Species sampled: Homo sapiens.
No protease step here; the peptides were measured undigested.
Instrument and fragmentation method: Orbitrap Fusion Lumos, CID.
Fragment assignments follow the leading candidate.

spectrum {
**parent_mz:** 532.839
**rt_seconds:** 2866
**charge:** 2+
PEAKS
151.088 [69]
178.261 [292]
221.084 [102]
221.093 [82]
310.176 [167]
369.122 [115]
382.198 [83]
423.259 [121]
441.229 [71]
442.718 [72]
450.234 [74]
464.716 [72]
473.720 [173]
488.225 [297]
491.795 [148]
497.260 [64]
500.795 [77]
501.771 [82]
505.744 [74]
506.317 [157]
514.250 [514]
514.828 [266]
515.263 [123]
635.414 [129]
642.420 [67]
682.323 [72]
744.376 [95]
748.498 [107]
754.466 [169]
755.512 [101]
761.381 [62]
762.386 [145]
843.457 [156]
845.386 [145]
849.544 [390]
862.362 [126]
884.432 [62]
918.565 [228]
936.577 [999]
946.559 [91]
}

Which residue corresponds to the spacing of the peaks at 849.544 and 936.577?
Observed 87.033, residue mass 87.032, matched to serine (S).

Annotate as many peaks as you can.
- y2, 310.176
- y3, 423.259
- b6, 642.420
- y7, 849.544
- b8, 918.565
- y8, 936.577

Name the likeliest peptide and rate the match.
1) KSSLLLLYK (very high)